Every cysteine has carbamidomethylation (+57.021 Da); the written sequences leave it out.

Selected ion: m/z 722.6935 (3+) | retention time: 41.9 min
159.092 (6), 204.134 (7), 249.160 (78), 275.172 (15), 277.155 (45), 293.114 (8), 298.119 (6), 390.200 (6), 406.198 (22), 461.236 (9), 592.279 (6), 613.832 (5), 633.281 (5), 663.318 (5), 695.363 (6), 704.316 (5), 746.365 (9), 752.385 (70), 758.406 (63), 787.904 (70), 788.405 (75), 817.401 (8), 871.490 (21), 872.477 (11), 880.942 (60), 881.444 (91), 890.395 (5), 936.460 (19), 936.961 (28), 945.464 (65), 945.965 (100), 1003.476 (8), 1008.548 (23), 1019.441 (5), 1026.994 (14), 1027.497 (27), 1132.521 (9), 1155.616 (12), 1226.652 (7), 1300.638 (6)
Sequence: LYEWAGGYAFHLPTVADAGK - very strong, 99%
Formula: C103H144N24O28 | Share of listed intensity explained: 93% | Cleavages seen: 15 of 19 | Protein match: Uncharacterized protein (FEAC_09450, A0A0D8FVC6) | Protein positions: 650-669 | Species: Ferrimicrobium acidiphilum
Peak annotations: 159.092 imm W, 204.134 y2+, 249.160 a2+, 275.172 y3+, 277.155 b2+, 293.114 int YE, 390.200 y4+, 406.198 b3+, 461.236 y5+, 592.279 b4+, 613.832 y12++, 663.318 b5+, 695.363 y13++, 752.385 y15++, 758.406 y8+, 787.904 y16++, 788.405 y16++ isotope, 871.490 y9+, 880.942 y17++, 881.444 y17++ isotope, 936.460 y18-H2O++, 936.961 y18-H2O++ isotope, 945.464 y18++, 945.965 y18++ isotope, 1008.548 y10+, 1026.994 y19++, 1027.497 y19++ isotope, 1155.616 y11+, 1226.652 y12+

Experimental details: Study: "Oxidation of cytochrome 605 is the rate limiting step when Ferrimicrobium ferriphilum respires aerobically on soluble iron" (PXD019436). Sampled organism(s): Ferrimicrobium acidiphilum DSM 19497. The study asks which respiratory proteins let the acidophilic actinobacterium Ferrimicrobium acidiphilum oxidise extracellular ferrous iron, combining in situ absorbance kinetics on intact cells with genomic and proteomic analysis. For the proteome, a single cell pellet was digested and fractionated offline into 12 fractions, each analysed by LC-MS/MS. Protein cleavage by trypsin. Instrument and fragmentation method: Orbitrap Fusion, HCD.